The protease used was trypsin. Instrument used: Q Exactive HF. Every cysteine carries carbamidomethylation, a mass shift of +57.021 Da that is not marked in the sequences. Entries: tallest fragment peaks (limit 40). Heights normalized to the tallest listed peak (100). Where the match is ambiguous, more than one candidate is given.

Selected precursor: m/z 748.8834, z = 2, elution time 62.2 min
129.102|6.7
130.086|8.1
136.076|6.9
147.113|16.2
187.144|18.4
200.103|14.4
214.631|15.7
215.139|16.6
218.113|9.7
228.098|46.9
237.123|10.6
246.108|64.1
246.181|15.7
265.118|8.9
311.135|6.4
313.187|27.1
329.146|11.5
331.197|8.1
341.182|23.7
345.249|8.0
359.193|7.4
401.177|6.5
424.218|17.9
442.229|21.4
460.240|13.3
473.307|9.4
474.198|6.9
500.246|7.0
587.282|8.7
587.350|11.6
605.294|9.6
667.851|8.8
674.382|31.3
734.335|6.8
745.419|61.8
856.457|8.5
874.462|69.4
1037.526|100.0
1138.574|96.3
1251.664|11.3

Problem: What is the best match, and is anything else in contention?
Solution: SGTLTYEASNQVVK
Match probability: 0.99

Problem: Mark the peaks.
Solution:
- 1037.526: y9
- 1138.574: y10
- 874.462: y8
- 246.108: b3
- 745.419: y7
- 228.098: b3-H2O
- 674.382: y6
- 341.182: b4-H2O
- 442.229: b5-H2O
- 187.144: int TL-CO
- 215.139: int TL
- 147.113: y1
- 246.181: y2
- 460.240: b5
- 587.350: y5
- 1251.664: y11
- 237.123: int TY-CO
- 218.113: a3
- 605.294: b6-H2O
- 473.307: y4
- 265.118: int TY
- 667.851: y12-H2O++
- 856.457: y8-H2O
- 130.086: y1-NH3
- 331.197: a4
- 345.249: y3
- 359.193: b4
- 136.076: imm Y
- 734.335: b7-H2O
- 129.102: y1-H2O
- 401.177: int ASNQ

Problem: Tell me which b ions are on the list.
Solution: b3, b4 and b5.

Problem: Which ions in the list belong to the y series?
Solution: y1, y2, y3, y4, y5, y6, y7, y8, y9, y10 and y11.

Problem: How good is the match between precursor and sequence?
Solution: The m/z should be 748.8832 in theory, so the error is +0.3 ppm.